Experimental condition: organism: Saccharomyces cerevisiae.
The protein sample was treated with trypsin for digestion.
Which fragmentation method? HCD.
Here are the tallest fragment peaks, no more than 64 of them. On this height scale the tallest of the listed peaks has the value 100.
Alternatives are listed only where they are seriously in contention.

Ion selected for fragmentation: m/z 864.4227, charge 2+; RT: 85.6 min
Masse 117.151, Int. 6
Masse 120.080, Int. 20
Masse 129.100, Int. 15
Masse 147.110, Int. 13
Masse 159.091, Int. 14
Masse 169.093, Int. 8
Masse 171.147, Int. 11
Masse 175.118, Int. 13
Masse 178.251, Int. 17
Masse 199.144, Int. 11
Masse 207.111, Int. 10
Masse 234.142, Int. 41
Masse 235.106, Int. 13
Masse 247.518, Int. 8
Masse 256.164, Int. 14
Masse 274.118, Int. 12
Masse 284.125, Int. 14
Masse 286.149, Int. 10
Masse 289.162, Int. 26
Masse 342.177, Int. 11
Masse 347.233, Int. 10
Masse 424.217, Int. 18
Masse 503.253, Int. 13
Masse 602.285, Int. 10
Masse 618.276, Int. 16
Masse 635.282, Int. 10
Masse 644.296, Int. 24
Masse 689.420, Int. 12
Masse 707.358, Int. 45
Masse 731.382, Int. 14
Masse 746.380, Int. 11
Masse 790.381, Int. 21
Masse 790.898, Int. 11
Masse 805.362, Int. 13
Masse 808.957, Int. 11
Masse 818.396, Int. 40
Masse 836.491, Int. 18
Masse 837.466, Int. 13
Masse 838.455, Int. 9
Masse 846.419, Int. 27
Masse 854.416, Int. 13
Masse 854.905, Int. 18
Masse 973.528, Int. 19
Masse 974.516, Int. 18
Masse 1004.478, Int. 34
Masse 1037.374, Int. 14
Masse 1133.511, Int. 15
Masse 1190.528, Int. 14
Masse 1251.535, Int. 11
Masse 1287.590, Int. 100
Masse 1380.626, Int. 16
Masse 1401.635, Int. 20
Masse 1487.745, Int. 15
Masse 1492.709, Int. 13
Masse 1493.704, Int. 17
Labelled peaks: imm(W) 159.091, a2 171.147, y1 175.118, b2 199.144, b3 256.164, int. WS 274.118, int. PGE 284.125, y2 289.162, int. VGAN 342.177, b5-17 424.217, y4 503.253, y5 618.276, y11-18(2+) 635.282, y11(2+) 644.296, y7 818.396, y8 1004.478, y9 1133.511, y10 1190.528, y11 1287.590, y12 1401.635
Suggested sequence: VVGANPGEWSIDVDNR
Chance of being right: 99%
Also possible: none
Modified residues: none
Molecular formula: C74H114N22O26
Precursor mass error: +2.0 ppm
Backbone bonds with an ion: 12 of 15
Observed mass: 1726.831 Da